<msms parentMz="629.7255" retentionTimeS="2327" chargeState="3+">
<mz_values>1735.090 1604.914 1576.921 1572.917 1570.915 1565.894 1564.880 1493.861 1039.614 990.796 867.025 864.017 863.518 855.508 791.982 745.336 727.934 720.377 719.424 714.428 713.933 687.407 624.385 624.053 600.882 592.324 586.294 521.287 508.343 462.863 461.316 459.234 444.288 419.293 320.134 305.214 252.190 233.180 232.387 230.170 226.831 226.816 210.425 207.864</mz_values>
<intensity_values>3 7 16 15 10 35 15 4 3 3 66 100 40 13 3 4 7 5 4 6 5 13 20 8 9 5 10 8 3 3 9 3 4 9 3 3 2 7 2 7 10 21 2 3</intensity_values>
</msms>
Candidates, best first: {"[+304.2071]-RPEPYK[+304.2071]GK[+304.2071]": "90%"}
Modifications: a TMTpro tag on the N-terminus, a TMTpro tag on K6 and a TMTpro tag on K8 | Elemental formula: C68[13C]21H146N16[15N]6O21 | Calculated monoisotopic mass: 1886.1560 Da | Share of listed intensity explained: 10% | Backbone bonds with an ion: 3 of 7 | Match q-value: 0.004 | Observed mass: 1886.155 Da
Fragment assignments: intact tag 305.21, b1 461.32, y2 508.34, y5 2+ 600.88, prec-NH3 3+ 624.05, b3 687.41, y7 2+ 713.93

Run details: Proteolysis: trypsin. Acquired on Orbitrap Fusion Lumos.